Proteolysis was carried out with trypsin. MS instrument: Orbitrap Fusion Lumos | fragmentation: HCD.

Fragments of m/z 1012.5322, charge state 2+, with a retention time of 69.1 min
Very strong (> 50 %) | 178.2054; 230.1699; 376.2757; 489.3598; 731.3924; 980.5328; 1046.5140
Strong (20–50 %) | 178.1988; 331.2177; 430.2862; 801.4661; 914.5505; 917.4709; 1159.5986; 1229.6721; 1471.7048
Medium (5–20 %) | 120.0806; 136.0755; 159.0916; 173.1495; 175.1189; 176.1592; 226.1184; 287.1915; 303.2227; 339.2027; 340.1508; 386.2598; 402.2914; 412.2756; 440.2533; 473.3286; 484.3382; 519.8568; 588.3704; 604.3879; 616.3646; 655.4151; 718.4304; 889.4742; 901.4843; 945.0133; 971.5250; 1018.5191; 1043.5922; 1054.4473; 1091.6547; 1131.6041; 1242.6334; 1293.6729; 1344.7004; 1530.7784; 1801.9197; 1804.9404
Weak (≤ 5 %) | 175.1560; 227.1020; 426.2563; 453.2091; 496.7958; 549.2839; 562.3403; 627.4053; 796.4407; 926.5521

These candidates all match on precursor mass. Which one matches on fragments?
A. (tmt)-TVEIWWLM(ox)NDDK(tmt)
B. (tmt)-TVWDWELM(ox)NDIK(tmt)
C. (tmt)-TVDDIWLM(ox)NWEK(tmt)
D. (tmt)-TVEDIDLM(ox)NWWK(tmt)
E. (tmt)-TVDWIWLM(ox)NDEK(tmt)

B = (tmt)-TVWDWELM(ox)NDIK(tmt). Matched b and y ions: 3 for A, 12 for B, 3 for C, 3 for D and 5 for E.

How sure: confident
Fragment matches:
* 376.2757 = y1
* 489.3598 = y2
* 604.3879 = y3
* 718.4304 = y4
* 1293.6729 = y8
* 331.2177 = b1
* 430.2862 = b2
* 616.3646 = b3
* 731.3924 = b4
* 917.4709 = b5
* 1046.5140 = b6
* 1159.5986 = b7
* 801.4661 = y5-CH4SO
* 914.5505 = y6-CH4SO
* 1043.5922 = y7-CH4SO
* 1229.6721 = y8-CH4SO
* 1344.7004 = y9-CH4SO
* 1530.7784 = y10-CH4SO
* 412.2756 = b2-H2O
* 1242.6334 = b8-CH4SO
* 1471.7048 = b10-CH4SO
* 303.2227 = a1
* 402.2914 = a2
* 588.3704 = a3
* 889.4742 = a5
* 1018.5191 = a6
* 1131.6041 = a7
* 980.5328 = precursor-CH4SO^2+
* 159.0916 = immonium W
* 230.1699 = cleaved tag